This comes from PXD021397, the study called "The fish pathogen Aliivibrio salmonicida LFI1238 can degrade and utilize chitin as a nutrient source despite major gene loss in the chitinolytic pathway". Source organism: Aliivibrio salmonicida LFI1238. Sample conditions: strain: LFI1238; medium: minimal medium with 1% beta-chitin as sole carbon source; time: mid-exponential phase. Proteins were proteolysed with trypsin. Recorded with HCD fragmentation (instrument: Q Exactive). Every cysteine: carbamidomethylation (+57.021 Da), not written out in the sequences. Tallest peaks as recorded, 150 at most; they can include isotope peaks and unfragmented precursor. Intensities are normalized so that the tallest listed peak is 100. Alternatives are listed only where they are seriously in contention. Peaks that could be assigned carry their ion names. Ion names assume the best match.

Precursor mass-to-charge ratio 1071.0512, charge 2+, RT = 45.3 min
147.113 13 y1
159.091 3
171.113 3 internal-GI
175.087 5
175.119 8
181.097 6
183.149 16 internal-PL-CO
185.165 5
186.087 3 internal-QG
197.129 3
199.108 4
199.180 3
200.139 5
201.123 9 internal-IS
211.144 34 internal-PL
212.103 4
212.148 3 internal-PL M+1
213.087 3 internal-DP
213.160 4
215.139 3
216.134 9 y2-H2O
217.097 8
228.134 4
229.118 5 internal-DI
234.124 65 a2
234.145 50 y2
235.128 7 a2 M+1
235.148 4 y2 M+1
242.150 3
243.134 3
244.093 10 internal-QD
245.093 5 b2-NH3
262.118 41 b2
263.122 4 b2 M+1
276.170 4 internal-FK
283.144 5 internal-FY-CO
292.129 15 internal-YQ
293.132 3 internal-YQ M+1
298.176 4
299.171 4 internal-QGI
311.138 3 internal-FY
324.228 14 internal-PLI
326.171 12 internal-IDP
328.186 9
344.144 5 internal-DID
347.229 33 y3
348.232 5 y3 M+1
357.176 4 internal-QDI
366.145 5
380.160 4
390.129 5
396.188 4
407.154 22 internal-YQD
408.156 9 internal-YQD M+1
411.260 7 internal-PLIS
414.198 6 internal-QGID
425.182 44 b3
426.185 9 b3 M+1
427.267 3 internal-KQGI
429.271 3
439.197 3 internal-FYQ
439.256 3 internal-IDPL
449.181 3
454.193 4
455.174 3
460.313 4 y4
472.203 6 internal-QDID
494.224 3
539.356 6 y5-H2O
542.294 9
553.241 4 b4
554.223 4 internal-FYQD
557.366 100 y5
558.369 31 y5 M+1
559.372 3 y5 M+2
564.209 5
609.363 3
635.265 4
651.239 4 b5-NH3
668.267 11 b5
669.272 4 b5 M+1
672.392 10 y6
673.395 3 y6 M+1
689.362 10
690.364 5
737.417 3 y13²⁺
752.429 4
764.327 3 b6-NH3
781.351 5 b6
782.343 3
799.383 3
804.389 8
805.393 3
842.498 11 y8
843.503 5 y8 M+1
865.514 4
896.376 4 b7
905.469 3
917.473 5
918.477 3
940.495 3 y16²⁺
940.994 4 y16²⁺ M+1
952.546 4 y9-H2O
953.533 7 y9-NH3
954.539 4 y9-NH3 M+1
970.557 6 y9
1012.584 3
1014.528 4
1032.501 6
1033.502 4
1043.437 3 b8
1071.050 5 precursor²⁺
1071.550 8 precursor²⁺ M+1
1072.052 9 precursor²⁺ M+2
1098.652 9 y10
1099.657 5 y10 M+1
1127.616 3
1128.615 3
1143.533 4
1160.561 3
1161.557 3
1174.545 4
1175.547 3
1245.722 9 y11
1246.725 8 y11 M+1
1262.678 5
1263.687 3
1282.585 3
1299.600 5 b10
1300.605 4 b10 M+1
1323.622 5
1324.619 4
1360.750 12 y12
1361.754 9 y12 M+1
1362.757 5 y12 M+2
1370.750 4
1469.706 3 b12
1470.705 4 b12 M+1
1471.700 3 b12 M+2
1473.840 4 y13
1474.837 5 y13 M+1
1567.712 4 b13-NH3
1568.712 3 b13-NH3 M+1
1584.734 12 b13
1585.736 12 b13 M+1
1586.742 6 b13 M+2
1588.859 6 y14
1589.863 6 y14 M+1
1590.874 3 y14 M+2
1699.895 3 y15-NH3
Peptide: NFYQDIDFKQGIDPLISK
Confidence in the match: 0.99
Modified residues: none; Formula: C99H149N23O30; Backbone bonds with an ion: 15 of 17; Source protein: Nucleotide-binding protein VSAL_I1728 (VSAL_I1728, B6EN03); Precursor neutral mass: 2140.088 Da; Residues whose order the peaks leave open: N1-F2, G11-I12